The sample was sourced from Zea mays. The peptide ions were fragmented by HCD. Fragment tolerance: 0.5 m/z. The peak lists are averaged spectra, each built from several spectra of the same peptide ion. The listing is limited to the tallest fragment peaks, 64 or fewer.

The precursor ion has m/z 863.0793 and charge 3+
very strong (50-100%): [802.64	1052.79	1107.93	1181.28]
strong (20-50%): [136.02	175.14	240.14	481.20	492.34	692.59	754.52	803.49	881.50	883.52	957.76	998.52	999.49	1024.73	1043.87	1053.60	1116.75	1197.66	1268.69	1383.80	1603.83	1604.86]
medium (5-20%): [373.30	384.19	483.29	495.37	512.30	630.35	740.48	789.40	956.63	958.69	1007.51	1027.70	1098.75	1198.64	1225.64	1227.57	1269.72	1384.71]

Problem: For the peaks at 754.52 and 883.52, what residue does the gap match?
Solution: With a residue mass of 129.04, glutamate (E) matches the gap of 129.00.

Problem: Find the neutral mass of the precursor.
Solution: Neutral mass = 3 × (m/z − 1.00728) = 2586.216 Da.

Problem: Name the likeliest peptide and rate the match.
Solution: LLEQGNTDLGYDAAKDEYVDMVK (confidence 0.99)

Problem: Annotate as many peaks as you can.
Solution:
136.02	imm Y
492.34	y4
692.59	y12^2+
754.52	y6
802.64	y14^2+
883.52	y7
956.63	a9
998.52	y8
999.49	y8 isotope
1052.79	y19^2+
1116.75	y20^2+
1181.28	y21^2+
1197.66	y10
1198.64	y10 isotope
1268.69	y11
1269.72	y11 isotope
1383.80	y12
1384.71	y12 isotope
1603.83	y14
1604.86	y14 isotope

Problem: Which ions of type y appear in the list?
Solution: y4, y6, y7, y8, y10, y11, y12, y14, y19, y20 and y21.